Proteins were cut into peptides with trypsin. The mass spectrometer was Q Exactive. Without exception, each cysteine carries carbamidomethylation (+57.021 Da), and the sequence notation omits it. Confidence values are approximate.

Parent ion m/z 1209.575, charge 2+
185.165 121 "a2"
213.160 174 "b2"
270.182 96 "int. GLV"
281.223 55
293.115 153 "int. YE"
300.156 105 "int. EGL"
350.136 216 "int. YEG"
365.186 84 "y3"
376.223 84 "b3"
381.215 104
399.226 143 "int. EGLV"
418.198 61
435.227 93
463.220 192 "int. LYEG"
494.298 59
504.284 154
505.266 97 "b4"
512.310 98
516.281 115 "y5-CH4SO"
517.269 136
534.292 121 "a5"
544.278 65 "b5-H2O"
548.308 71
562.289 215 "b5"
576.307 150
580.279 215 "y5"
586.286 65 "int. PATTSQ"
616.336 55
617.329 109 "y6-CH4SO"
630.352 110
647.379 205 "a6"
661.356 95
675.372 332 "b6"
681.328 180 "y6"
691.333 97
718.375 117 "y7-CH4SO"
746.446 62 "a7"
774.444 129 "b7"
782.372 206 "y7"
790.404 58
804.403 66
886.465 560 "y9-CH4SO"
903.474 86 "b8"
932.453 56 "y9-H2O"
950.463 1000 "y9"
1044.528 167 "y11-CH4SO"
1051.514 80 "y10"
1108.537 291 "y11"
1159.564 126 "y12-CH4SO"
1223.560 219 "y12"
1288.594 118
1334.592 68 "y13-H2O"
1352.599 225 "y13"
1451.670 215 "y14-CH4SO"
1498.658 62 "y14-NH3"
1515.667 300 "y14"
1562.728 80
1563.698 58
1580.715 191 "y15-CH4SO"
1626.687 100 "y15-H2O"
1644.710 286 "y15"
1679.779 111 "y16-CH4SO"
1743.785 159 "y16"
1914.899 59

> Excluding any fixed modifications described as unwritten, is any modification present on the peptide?
Yes, this peptide carries oxidation on M20.

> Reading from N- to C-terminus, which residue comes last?
Lysine, symbol K.

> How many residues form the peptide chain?
The peptide has 22 residues.

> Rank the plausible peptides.
VLYEGLVEYEDGTPATTSQM(+15.99)AK (firm, 99%)

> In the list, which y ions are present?
y3, y5, y6, y7, y9, y10, y11, y12, y13, y14, y15 and y16.

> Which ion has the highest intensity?
The ion y9 accounts for m/z 950.463: the last 9 residues (PATTSQMAK), charge 1+.

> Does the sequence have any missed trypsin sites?
No site was missed.